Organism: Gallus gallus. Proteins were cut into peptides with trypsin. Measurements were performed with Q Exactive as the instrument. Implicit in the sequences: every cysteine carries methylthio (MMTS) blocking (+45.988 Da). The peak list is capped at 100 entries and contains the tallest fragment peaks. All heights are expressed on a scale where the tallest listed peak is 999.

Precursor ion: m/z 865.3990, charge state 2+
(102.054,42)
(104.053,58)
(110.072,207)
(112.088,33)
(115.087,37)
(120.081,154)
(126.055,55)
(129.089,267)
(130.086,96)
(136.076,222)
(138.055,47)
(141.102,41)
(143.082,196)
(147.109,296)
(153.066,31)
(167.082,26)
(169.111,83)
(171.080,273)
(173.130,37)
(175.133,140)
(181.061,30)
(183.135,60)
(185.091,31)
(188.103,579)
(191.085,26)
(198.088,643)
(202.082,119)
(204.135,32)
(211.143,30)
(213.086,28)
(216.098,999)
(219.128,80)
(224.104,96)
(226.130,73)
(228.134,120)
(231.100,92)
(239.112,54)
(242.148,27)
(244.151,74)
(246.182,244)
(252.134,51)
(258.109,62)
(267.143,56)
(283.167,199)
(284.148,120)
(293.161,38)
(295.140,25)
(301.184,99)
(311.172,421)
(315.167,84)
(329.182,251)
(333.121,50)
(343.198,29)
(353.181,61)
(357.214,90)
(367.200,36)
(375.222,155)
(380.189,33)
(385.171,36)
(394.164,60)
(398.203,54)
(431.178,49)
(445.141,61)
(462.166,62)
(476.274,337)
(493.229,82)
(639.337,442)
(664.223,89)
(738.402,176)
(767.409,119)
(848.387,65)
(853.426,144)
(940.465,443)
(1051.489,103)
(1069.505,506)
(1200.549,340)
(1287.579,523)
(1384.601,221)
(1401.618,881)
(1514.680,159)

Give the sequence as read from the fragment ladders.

The precursor's neutral mass is 1728.783 Da, given m/z 865.3990 and charge 2+.

y-ion ladder, read starting at the C-terminus, from H2O plus a proton (19.018):
y2 246.182: +227.164 = a gap, perhaps K + V
y3 375.222: +129.040 = E
y4 476.274: +101.052 = T
y5 639.337: +163.063 = Y
y6 738.402: +99.065 = V
y7 853.426: +115.024 = D
y8 940.465: +87.039 = S
y9 1069.505: +129.040 = E
y10 1200.549: +131.044 = M
y11 1287.579: +87.030 = S
y12 1401.618: +114.039 = N
The last y ion falls 328.17 short of MH+, which corresponds to a gap of unknown composition

Reading from the N-terminal end, the b series starts at a proton (1.007):
b2 216.098: +215.091 = a gap, perhaps N + T, or Q + S
b3 329.182: +113.084 = L/I

Putting the steps together: [215.091]LNSMESDVYTE[227.164]. This is not a full sequence. L stands for leucine or isoleucine, which have the same mass.

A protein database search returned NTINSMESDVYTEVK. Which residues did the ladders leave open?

215.091 = NT (calculated 215.091)
227.164 = VK (calculated 227.163)
Peptide mass: 1728.788 Da (calculated).

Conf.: 99%
Fragment annotation: 102.054 -> E immonium, 104.053 -> M immonium, 130.086 -> y1-NH3, 136.076 -> Y immonium, 188.103 -> a2, 198.088 -> b2-H2O, 202.082 -> int NS, 216.098 -> b2, 228.134 -> int IN, 246.182 -> y2, 301.184 -> a3, 311.172 -> b3-H2O, 315.167 -> int INS, 329.182 -> b3, 333.121 -> int NSM, 357.214 -> y3-H2O, 375.222 -> y3, 394.164 -> int YTE, 431.178 -> int ESDV, 462.166 -> int NSME, 476.274 -> y4, 493.229 -> int VYTE, 639.337 -> y5, 738.402 -> y6, 853.426 -> y7, 940.465 -> y8, 1051.489 -> y9-H2O, 1069.505 -> y9, 1200.549 -> y10, 1287.579 -> y11, 1384.601 -> y12-NH3, 1401.618 -> y12